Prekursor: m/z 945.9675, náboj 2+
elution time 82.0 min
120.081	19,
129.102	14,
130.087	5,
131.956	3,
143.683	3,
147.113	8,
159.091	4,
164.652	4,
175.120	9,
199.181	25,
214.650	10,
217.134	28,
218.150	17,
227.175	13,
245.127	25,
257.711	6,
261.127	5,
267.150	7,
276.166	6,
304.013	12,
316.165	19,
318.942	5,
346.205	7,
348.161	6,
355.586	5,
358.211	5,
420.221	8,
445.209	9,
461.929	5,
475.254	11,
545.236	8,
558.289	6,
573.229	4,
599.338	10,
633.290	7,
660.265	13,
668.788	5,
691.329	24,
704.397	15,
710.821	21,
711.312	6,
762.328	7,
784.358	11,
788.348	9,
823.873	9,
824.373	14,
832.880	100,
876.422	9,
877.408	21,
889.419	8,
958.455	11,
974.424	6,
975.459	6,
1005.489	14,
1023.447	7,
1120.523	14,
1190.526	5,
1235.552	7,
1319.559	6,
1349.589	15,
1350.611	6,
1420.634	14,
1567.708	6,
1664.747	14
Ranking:
1. ILPFANDDKWSEEQAK (0.99)
Modified residues: none; Bond coverage: 14 of 15; From protein: Uncharacterized protein (HCBAA847_0498, A0AAI8ML73); Location: 310-325; Taxon: Helicobacter cinaedi
Assigned peaks: 147.113 [y1 +K] | 218.150 [y2 +A] | 346.205 [y3 +Q] | 475.254 [y4 +E] | 691.329 [y6 +SE] | 877.408 [y7 +W] | 1005.489 [y8 +K] | 1120.523 [y9 +D] | 1235.552 [y10 +D] | 1349.589 [y11 +N] | 1420.634 [y12 +A] | 710.821 [y12++] | 1567.708 [y13 +F] | 784.358 [y13++] | 1664.747 [y14 +P] | 832.880 [y14++] | 889.419 [y15++ +L] | 227.175 [b2 +IL] | 129.102 [y1-H2O] | 130.087 [y1-NH3] | 823.873 [y14-H2O++] | 824.373 [y14-NH3++] | 199.181 [a2] | 217.134 [int. PF-CO] | 245.127 [int. PF] | 316.165 [int. PFA] | 358.211 [int. LPF] | 545.236 [int. DDKW] | 660.265 [int. PFANDD] | 120.081 [immonium F] | 159.091 [immonium W]

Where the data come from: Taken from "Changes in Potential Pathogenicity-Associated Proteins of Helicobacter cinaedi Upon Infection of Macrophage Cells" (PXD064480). Source organism: Helicobacter cinaedi CCUG 18818 = ATCC BAA-847. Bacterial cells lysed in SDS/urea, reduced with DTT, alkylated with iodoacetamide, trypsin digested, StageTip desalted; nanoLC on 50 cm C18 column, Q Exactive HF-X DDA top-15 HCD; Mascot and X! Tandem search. Recorded for this sample: strain: ATCC BAA-847. enzyme=trypsin.